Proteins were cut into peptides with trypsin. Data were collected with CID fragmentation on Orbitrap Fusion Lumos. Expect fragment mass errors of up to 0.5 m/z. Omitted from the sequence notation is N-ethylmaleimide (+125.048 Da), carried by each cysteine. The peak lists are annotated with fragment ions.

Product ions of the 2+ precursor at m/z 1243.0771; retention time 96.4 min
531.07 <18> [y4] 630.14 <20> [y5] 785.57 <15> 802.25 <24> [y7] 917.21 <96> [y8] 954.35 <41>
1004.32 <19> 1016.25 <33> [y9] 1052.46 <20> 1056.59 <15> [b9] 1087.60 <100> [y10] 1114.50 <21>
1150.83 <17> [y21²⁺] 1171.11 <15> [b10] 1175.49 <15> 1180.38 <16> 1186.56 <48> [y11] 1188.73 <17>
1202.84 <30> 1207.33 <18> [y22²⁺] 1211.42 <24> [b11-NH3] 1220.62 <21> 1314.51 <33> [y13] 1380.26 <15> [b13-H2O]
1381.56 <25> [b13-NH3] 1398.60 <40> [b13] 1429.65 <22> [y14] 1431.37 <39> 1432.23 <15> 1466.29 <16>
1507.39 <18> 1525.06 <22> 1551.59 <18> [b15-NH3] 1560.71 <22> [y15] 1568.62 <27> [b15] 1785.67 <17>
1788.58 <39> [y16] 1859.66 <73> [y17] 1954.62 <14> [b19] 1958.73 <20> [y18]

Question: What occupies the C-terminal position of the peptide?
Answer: Arginine [R].

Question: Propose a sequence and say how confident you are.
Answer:
* ANNNLVACMDGAVAVDTAVQNNR	99%

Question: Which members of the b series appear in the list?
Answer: b9, b10, b13, b15 and b19.